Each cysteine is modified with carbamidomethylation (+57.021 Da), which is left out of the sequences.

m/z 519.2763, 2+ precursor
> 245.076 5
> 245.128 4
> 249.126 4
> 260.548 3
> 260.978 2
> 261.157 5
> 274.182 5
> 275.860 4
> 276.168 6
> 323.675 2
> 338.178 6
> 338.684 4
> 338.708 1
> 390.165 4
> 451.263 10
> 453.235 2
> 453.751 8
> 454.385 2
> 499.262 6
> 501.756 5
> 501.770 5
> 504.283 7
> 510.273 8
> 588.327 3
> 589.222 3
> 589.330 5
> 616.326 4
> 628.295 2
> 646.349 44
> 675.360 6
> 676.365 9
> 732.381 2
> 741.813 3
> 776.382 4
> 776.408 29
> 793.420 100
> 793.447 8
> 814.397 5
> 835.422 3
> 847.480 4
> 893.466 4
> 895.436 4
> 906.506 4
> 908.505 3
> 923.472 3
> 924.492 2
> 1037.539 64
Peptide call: MLFKDEVR 0.90
PTMs: none; Chemical formula: C46H76N12O13S; Share of listed intensity explained: 61%; Cleavages seen: 4 of 7; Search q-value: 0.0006; Taxon: Flavobacterium johnsoniae; Observed mass: 1036.538 Da; Residues the ladder does not order: K4-E6, V7-R8
Assignments: 274.182: y2, 646.349: y5, 323.675: y5²⁺, 793.420: y6, 906.506: y7, 453.751: y7²⁺, 245.128: b2, 776.382: y6-NH3, 510.273: precursor-H2O²⁺, 1037.539: precursor, 245.076: int DE, 261.157: int LF, 276.168: int FK

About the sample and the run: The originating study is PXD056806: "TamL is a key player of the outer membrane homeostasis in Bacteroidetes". organism=Flavobacterium johnsoniae. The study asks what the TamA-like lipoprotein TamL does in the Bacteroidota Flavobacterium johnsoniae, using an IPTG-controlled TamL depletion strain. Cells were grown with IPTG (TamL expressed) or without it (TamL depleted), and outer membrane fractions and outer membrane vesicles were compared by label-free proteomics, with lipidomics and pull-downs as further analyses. Recorded for this sample: medium: CYE medium. Peptides were produced with trypsin as the protease. For these measurements the instrument was timsTOF Pro.